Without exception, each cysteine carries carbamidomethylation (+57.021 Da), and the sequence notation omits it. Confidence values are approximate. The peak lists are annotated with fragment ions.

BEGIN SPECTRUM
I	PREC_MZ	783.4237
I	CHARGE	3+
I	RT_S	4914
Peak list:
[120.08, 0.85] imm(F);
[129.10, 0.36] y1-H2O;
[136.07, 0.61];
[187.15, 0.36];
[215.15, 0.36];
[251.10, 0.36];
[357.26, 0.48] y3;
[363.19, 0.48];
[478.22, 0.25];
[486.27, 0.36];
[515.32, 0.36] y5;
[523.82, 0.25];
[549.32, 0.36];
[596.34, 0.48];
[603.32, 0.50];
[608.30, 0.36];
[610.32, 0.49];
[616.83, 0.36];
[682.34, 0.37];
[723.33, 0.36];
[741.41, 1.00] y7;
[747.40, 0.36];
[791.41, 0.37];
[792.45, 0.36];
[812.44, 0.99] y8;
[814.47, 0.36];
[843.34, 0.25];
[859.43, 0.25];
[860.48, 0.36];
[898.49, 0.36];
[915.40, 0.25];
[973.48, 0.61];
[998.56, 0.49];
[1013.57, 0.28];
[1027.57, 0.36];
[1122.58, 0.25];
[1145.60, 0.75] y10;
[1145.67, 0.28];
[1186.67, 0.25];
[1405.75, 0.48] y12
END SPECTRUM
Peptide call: ETKKEDLVFIFWAPESAPLK (highly likely)
Mods: none; Molecular formula: C112H170N24O31; Monoisotopic mass: 2347.2464 Da; Error: +1.2 ppm; Matched intensity: 31%; Backbone bonds with an ion: 6 of 19; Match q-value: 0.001; Observed mass: 2347.249 Da; Order not fixed by the main ion series: E1-V8, F9-I10, F11-W12, P14-E15, S16-A17, P18-K20

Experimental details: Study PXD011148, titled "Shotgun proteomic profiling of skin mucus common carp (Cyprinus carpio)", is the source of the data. The biological material was derived from Cyprinus carpio. The study examines how common carp skin mucus proteins change after exposure to the ciliate parasite Ichthyophthirius multifiliis. Fish were exposed by cohabitation with naturally infected gourami, and their skin mucus was sampled at 1 and 9 days post-exposure, alongside non-exposed controls (3 fish per group). Proteolytic enzyme: trypsin. For these measurements the instrument was TripleTOF 5600.